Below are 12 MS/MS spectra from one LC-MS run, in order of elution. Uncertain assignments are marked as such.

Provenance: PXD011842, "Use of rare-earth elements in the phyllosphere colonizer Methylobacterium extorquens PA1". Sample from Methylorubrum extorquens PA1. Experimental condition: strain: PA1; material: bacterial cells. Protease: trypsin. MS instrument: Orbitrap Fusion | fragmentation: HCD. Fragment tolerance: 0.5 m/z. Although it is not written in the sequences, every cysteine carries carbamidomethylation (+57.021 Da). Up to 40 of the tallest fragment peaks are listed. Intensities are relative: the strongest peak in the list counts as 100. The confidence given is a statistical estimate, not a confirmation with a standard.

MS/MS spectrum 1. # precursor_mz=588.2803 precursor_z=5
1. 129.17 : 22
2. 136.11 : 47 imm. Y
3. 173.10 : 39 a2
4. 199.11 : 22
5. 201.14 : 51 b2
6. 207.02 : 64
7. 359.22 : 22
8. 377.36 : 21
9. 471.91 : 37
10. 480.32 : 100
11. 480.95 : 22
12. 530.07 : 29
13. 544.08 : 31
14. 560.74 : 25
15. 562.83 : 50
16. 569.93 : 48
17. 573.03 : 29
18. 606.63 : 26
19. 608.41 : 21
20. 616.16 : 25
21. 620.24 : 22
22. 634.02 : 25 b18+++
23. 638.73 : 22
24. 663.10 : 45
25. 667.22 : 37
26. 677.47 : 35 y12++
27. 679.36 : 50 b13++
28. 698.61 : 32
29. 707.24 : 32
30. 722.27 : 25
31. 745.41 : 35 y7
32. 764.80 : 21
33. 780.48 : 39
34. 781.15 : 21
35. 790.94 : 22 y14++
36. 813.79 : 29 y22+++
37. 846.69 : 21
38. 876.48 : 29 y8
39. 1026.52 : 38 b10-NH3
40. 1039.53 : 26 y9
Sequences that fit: {"ISAVQKDEN(+0.98)GADKQVNSIYMMSHSGAR": "tentative", "ISAVQ(+0.98)KDENGADKQVNSIYMMSHSGAR": "speculative"}
Too few site-determining ions to place the modification firmly.

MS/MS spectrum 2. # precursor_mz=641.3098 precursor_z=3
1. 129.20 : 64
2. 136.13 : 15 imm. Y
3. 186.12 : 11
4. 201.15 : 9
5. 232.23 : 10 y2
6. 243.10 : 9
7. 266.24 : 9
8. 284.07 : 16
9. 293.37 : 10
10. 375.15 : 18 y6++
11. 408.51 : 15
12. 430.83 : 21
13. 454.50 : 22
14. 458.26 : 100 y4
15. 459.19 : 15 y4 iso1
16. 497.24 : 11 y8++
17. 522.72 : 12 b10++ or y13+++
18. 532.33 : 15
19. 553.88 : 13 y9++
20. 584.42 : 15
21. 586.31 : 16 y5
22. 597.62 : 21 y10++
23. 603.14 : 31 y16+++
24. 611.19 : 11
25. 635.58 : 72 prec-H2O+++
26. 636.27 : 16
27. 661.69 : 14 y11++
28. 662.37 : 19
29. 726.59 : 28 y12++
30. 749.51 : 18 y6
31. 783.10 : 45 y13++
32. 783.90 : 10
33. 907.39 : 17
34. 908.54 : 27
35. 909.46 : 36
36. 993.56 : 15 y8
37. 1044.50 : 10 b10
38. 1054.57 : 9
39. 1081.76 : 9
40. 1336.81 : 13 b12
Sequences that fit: {"N(+0.98)GGKLEESLDEYKPEGR": "good"}

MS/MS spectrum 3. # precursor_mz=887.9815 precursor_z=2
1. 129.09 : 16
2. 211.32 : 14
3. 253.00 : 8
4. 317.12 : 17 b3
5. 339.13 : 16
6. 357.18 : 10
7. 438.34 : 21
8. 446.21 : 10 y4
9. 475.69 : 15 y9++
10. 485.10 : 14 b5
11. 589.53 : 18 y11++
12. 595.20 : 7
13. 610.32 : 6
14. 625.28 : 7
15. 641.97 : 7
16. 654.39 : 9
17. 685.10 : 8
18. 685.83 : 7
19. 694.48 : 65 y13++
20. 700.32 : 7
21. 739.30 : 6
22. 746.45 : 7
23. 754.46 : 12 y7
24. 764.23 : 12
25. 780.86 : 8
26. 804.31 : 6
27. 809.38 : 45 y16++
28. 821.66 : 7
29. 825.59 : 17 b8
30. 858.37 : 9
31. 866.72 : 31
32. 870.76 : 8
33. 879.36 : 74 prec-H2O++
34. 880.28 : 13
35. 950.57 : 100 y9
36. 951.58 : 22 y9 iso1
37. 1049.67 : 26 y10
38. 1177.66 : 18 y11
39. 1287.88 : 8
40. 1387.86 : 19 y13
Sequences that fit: {"(+43.01)-DTGAPIKVPVGHNTLGR": "fair"}

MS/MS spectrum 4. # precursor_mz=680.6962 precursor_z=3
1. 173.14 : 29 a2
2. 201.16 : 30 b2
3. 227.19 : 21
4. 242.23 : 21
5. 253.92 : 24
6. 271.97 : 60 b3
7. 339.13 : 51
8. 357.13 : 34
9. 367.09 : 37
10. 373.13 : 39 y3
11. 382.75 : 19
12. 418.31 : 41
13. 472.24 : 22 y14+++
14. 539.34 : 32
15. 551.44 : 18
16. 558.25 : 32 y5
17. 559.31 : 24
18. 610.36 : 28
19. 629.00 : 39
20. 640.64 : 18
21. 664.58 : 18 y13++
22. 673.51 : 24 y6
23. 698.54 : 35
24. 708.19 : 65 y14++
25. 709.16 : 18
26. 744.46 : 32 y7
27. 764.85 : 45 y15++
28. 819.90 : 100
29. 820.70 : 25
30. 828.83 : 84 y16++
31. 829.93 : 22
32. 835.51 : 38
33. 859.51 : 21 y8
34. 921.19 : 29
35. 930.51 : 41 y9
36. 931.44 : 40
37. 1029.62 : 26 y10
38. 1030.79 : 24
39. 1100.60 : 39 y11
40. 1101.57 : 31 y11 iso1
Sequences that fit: {"EAAIQLSNIAVADAN(+0.98)GKPTR": "good"}

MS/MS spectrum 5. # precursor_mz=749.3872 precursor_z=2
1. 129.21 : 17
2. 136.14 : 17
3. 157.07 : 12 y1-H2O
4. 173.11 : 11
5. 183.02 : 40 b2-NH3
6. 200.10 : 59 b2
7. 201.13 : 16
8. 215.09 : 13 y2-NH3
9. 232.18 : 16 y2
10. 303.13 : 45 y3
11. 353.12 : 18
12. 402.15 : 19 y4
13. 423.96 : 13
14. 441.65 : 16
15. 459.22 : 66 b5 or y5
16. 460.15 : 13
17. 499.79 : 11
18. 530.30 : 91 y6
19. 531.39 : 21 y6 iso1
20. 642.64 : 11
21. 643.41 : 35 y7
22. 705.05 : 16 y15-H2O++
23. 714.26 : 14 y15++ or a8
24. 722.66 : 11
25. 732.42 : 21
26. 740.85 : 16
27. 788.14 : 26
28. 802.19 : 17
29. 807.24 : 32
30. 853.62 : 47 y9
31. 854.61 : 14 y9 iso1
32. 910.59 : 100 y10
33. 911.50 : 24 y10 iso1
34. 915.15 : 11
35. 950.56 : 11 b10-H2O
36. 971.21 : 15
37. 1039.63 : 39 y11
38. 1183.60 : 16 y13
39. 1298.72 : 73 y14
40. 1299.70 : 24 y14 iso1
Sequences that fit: {"AQN(+0.98)GSEGPLLAGVAGR": "firm"}

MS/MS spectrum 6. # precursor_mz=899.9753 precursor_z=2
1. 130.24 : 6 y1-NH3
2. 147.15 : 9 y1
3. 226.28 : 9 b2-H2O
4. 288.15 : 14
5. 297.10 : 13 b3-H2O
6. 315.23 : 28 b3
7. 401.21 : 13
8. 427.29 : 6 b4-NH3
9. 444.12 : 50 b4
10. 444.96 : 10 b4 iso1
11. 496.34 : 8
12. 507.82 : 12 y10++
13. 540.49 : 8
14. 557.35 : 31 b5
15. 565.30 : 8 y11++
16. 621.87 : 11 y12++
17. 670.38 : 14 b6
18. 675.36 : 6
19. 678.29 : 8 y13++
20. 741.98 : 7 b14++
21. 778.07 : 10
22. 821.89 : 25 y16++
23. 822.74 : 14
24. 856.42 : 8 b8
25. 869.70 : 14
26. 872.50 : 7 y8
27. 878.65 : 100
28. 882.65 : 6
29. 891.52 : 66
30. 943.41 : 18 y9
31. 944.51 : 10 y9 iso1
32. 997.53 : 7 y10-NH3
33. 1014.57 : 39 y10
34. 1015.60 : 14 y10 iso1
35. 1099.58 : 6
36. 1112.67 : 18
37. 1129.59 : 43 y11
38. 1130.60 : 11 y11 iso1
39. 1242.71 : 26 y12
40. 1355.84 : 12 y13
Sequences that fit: {"(+43.01)-LSAELLDAANNRGNAVK": "good"}

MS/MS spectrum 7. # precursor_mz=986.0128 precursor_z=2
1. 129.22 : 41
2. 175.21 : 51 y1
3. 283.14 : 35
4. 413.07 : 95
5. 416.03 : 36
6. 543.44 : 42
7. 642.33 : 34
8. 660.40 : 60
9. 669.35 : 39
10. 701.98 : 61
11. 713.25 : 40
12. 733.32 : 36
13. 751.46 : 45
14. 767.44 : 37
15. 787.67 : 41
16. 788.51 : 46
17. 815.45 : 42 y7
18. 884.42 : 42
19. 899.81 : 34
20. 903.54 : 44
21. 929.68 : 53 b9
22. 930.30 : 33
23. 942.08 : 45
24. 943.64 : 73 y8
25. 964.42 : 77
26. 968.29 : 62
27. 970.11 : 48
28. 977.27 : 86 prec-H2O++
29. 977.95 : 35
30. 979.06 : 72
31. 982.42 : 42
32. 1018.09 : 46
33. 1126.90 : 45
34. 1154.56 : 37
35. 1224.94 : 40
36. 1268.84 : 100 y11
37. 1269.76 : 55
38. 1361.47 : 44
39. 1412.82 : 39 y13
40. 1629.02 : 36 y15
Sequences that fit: {"(+43.01)-GNKDTGSPEVQIAILTER": "speculative"}

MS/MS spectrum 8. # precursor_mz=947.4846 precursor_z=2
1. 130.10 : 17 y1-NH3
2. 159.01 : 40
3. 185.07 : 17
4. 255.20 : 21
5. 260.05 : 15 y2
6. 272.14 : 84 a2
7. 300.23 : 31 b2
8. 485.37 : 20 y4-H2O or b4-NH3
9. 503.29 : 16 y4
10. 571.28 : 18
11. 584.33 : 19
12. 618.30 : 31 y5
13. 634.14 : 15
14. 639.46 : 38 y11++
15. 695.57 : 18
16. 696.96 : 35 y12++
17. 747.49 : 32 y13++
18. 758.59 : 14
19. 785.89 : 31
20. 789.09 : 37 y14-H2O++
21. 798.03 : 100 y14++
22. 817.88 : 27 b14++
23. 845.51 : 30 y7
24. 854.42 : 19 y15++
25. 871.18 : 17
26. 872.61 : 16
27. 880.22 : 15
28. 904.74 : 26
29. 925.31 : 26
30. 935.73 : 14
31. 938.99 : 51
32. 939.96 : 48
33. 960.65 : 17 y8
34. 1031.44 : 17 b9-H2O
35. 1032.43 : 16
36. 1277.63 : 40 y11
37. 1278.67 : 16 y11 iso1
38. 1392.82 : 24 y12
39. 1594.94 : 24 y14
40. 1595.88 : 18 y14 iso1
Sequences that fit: {"WLTTN(+0.98)GFLDKVDENLK": "firm"}

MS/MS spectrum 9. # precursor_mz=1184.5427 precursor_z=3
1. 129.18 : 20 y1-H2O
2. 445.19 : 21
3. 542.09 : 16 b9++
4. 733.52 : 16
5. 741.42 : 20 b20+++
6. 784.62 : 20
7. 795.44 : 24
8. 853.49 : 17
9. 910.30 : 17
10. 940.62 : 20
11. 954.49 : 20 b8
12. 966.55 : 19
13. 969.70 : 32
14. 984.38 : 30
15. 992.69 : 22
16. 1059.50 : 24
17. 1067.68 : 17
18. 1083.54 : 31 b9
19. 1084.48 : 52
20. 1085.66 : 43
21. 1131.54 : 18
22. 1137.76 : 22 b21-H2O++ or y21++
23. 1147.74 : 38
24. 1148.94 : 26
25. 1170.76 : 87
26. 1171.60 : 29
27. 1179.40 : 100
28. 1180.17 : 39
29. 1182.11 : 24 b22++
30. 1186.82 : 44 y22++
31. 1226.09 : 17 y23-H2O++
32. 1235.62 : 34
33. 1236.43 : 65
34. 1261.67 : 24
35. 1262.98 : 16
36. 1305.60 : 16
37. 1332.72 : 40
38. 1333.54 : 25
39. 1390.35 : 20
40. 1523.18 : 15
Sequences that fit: {"(+43.01)-FYRGDTGNEPPENLSDEAGKAAMNTYFSEGLK": "speculative"}

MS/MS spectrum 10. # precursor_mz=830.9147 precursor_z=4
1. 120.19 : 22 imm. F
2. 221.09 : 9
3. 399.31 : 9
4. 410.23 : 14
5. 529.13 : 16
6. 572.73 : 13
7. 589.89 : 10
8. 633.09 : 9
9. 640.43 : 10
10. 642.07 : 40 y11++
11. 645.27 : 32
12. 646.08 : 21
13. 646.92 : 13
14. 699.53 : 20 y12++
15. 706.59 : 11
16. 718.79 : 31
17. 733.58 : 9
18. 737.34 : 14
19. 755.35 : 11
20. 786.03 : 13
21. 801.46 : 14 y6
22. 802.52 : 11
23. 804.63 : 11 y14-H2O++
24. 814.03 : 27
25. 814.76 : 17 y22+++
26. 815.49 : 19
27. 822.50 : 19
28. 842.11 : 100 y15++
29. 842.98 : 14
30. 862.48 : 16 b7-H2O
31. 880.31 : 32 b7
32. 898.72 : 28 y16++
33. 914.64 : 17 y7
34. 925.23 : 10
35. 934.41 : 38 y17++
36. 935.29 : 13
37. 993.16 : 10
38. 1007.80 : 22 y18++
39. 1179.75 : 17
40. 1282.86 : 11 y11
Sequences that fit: {"MYIHTSFPN(+0.98)NTFALGLDDPGTILWQDKPK": "speculative", "MYIHTSFPNN(+0.98)TFALGLDDPGTILWQDKPK": "speculative"}
Too few site-determining ions to place the modification firmly.

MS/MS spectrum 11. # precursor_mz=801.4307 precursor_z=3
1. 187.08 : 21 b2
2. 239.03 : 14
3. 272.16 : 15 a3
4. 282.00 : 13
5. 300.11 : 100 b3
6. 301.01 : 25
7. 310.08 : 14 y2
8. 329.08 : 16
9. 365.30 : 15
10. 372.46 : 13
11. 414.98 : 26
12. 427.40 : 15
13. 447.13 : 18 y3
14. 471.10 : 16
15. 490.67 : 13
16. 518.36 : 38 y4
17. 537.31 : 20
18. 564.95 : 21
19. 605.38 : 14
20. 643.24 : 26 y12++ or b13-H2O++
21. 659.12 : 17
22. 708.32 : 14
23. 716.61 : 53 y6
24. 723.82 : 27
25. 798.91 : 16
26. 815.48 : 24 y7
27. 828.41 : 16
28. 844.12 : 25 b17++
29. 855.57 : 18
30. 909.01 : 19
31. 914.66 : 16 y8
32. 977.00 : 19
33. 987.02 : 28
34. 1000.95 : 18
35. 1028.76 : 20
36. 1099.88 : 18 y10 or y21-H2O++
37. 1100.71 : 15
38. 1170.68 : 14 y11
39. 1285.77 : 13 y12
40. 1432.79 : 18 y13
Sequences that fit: {"ADLVSTLNGVFN(+0.98)ANAVVVVAHYK": "fair", "ADLVSTLNGVFNAN(+0.98)AVVVVAHYK": "speculative", "ADLVSTLN(+0.98)GVFNANAVVVVAHYK": "speculative"}
Too few site-determining ions to place the modification firmly.

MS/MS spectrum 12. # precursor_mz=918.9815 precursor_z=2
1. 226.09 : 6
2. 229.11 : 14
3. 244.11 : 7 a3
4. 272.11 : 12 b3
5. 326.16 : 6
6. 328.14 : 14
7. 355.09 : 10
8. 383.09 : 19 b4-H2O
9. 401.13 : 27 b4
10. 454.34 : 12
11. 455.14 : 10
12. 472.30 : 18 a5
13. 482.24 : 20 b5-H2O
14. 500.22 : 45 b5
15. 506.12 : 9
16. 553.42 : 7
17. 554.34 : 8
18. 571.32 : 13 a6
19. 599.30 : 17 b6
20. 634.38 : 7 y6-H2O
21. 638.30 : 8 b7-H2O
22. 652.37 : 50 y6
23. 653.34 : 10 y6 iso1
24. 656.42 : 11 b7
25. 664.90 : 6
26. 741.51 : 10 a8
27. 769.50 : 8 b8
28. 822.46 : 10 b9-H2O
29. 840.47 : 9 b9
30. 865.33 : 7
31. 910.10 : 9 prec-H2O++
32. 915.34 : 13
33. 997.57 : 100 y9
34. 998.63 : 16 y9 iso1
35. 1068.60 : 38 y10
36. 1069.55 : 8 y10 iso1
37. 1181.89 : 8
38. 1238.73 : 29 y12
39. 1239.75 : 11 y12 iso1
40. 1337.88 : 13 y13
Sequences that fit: {"N(+0.98)GVEVVGLAPTFPGGFFK": "good"}